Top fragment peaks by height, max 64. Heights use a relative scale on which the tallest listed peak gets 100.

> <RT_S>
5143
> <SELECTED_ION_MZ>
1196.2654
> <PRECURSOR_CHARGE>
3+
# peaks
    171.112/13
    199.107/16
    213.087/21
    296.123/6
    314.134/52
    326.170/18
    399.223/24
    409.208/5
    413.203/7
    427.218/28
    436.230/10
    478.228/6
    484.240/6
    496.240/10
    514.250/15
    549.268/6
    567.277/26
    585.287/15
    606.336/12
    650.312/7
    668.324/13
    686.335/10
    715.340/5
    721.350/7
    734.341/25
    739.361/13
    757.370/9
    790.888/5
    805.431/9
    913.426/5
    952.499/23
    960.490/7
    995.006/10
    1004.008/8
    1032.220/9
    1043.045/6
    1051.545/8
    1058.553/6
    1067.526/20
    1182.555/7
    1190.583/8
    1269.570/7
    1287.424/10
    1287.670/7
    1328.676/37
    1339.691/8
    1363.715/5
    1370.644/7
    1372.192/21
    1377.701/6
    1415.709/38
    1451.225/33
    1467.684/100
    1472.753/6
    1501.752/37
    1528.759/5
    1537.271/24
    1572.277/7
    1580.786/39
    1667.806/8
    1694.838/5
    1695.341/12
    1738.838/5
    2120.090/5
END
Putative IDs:
1) TPDLSATASSPANRPAPTLASLPTSDDFAQGINFR	0.99
Monoisotopic mass: 3585.7700 Da | Error: +1.2 ppm | Share of listed intensity explained: 85% | Bonds covered: 20 of 34 | Source protein: UDP-glucose 4-epimerase (A0A0F7SJH6) | Position in protein: 281-315 | Neutral mass: 3585.774 Da | Order not shown by the fragments: T1-P2, P11-L19, T24-S25, A29-Q30, G31-I32, N33-R35
Interpreted peaks: 436.230 (y3), 606.336 (y5), 805.431 (y7), 952.499 (y8), 1067.526 (y9), 1182.555 (y10), 1370.644 (y12), 1467.684 (y13), 734.341 (y13++), 790.888 (y14++), 1667.806 (y15), 1738.838 (y16), 1328.676 (y25++), 1372.192 (y26++), 1415.709 (y27++), 1451.225 (y28++), 1501.752 (y29++), 1537.271 (y30++), 1694.838 (y33++), 199.107 (b2), 314.134 (b3), 427.218 (b4), 514.250 (b5), 585.287 (b6), 686.335 (b7), 757.370 (b8), 960.490 (b20++), 1004.008 (b21++), 2120.090 (b22), 1528.759 (y30-NH3++), 1572.277 (y31-NH3++), 296.123 (b3-H2O), 409.208 (b4-H2O), 496.240 (b5-H2O), 567.277 (b6-H2O), 668.324 (b7-H2O), 739.361 (b8-H2O), 913.426 (b10-H2O), 995.006 (b21-H2O++), 1051.545 (b22-H2O++), 171.112 (a2), 399.223 (a4), 1190.583 (prec-NH3+++), 213.087 (int PD), 326.170 (int PDL), 413.203 (int PDLS), 484.240 (int PDLSA), 1695.341 (y33++ isotope)

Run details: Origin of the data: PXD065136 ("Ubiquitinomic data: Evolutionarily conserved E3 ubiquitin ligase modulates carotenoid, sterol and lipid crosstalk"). The sample under study is from Phaffia rhodozyma. Experimental condition: strain: CBS 6938; material: cells; time: 12 h culture; extract: K-ε-GG ubiquitin remnant peptide enrichment. Cleavage enzyme: trypsin. The measurements used Q Exactive HF-X as the mass spectrometer and HCD for fragmentation.